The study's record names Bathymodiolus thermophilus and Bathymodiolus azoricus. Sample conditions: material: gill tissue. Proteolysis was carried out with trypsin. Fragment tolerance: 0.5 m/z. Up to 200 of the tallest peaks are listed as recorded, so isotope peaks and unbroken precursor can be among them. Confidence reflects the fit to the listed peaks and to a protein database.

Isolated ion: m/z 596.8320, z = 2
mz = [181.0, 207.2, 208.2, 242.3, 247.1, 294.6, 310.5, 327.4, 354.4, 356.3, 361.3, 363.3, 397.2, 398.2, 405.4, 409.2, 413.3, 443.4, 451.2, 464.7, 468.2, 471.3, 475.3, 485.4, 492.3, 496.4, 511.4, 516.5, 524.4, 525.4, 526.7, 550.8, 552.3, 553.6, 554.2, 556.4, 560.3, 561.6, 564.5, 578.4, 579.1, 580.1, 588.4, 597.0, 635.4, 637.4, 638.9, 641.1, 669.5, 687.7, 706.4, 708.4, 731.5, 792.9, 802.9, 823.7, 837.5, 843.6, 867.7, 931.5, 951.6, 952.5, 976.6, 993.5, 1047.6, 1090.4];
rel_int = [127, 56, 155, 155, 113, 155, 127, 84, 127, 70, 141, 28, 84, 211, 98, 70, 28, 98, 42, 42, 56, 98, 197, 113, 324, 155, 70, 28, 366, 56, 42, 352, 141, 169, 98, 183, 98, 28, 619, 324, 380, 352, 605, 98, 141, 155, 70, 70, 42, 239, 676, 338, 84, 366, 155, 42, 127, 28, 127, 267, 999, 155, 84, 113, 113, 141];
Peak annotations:
- y3, 361.3
- y4, 524.4
- y5, 637.4
- y6, 708.4
- y7, 837.5
- y8, 951.6
- b3, 356.3
- b4, 485.4
- b5, 556.4
- b6, 669.5
- b4-NH3, 468.2
- b2 or y2-H2O, 242.3
- y4 iso1, 525.4
- y8 iso1, 952.5
Match: IQNEALYTLK
Estimated confidence: 99%
Calculated monoisotopic mass: 1191.6499 Da
Mass error: -0.4 ppm
Matched intensity: 26%
Backbone bonds with an ion: 6 of 9
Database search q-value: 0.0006
Observed mass: 1191.649 Da
Order not shown by the fragments: I1-Q2, T8-K10